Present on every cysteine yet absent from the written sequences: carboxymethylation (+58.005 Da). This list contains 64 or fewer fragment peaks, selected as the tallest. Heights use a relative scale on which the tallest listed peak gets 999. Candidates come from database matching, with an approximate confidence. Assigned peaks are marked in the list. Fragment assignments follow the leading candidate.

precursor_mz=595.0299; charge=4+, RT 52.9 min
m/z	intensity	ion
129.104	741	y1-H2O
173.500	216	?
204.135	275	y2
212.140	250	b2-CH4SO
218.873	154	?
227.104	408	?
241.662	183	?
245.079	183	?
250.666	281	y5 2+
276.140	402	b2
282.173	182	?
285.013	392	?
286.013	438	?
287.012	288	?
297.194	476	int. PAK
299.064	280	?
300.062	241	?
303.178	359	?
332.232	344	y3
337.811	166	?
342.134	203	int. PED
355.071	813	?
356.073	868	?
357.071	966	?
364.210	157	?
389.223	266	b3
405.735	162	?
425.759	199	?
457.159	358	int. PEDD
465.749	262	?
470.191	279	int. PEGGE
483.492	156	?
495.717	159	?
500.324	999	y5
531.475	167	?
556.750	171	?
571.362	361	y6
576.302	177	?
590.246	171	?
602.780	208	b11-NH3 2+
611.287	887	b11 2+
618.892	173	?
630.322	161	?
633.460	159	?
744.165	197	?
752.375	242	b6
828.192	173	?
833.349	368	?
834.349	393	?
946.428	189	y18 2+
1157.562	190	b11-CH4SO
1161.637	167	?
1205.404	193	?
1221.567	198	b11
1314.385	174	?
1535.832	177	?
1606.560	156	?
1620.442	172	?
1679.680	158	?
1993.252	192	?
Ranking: {"M[Oxidation]KLPEHPEGGEPEDDEAPAKGK": 0.90}
Modified residues: oxidation on M1; Molecular formula: C100H157N27O38S; Monoisotopic mass: 2376.0904 Da; From protein: Cell growth-regulating nucleolar protein (LYAR, Q9NX58); Organism: Homo sapiens; Stretches of unproven order: M1-K2, E5-H6, P7-E11, P12-E16, P18-A19, G21-K22

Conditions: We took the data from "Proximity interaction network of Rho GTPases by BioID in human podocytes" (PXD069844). The sample under study is from Homo sapiens. The sample: material: immortalized podocytes, streptavidin pulldown; treatment: BioID bait Cdc42; genotype: nucleotide-free mutant. Proteolytic enzyme: trypsin. Source instrument: Orbitrap Fusion.